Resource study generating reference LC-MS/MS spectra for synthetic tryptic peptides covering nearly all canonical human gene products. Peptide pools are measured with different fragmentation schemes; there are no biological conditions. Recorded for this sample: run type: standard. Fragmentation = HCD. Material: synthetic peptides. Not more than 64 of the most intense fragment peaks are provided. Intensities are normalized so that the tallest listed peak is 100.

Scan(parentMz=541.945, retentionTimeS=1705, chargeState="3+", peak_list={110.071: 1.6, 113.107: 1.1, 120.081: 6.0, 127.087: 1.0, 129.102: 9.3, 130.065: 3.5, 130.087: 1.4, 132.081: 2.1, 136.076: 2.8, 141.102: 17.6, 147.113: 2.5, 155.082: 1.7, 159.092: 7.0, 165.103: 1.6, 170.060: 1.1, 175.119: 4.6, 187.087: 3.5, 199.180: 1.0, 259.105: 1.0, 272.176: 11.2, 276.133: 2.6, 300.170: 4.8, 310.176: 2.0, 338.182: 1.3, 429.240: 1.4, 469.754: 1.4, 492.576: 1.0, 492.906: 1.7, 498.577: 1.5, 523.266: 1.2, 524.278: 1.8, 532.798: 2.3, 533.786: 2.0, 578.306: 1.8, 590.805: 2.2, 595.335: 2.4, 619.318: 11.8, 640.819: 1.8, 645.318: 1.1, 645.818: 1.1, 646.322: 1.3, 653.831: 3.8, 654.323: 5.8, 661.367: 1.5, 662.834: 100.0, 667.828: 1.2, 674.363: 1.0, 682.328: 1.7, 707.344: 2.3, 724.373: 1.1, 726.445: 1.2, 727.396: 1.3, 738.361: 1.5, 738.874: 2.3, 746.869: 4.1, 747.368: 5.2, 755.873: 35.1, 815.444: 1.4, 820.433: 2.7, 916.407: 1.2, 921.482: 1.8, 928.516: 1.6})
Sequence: IWSGNQTLETRYR - almost certain
Bonds covered: 10 of 12; Precursor neutral mass: 1622.813 Da; Stretches of unproven order: T7-L8, T10-R11
Identified fragments: immonium Y at 136.076, immonium W at 159.092, y1 at 175.119, int SGN at 259.105, a2 at 272.176, b2 at 300.170, y2 at 338.182, y7(2+) at 469.754, y8(2+) at 533.786, y4-NH3 at 578.306, y9(2+) at 590.805, y4 at 595.335, y10(2+) at 619.318, y11-H2O(2+) at 653.831, y11-NH3(2+) at 654.323, y11(2+) at 662.834, y5-NH3 at 707.344, y5 at 724.373, y12-H2O(2+) at 746.869, y12-H2O(2+) iso1 at 747.368, y12(2+) at 755.873, y6-NH3 at 820.433, y7-NH3 at 921.482